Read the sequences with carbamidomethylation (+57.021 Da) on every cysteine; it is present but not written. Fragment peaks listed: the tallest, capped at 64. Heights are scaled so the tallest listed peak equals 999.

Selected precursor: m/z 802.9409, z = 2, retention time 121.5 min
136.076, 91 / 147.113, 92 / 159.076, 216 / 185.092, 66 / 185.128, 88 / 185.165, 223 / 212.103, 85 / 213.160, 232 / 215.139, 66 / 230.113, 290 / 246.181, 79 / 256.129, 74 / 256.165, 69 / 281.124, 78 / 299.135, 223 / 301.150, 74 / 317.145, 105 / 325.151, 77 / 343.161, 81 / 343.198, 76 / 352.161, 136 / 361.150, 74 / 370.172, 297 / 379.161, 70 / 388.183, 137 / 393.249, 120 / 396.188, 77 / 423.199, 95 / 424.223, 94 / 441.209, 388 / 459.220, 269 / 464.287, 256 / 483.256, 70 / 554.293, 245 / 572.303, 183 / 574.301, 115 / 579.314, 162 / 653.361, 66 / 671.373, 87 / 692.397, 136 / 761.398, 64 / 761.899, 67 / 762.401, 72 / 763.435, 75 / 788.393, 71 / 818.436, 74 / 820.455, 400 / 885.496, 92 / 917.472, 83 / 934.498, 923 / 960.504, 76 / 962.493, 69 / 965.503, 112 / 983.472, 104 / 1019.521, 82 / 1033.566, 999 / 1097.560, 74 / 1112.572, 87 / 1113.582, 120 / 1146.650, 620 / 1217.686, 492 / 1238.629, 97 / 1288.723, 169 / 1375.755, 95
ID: TGASAALVNGAIDAFVK, toss-up, 45%; or TGASAALVNGALDAFVK, toss-up, 45%
Leucine and isoleucine cannot be told apart here.
Annotated peaks for the leading candidate: {"147.113": "y1", "159.076": "b2", "185.128": "AL internal", "185.165": "LV-CO internal", "212.103": "b3-H2O", "213.160": "LV internal", "230.113": "b3", "246.181": "y2", "256.165": "AAL internal", "299.135": "b4-H2O", "301.150": "ASAA internal", "317.145": "b4", "343.198": "SAAL internal", "370.172": "b5-H2O", "388.183": "b5", "393.249": "y3", "441.209": "b6-H2O", "459.220": "b6", "464.287": "y4", "554.293": "b7-H2O", "572.303": "b7", "579.314": "y5", "653.361": "b8-H2O", "671.373": "b8", "692.397": "y6", "763.435": "y7", "820.455": "y8", "917.472": "y9-NH3", "934.498": "y9", "1033.566": "y10", "1146.650": "y11", "1217.686": "y12", "1288.723": "y13", "1375.755": "y14"}

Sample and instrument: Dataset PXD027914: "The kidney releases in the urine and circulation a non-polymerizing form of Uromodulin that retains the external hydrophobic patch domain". Sample conditions: organism: Homo sapiens; method: Orbitrap Fusion Lumos, trypsin digest, EThcD. The digest was prepared with trypsin. The spectra were recorded with HCD fragmentation.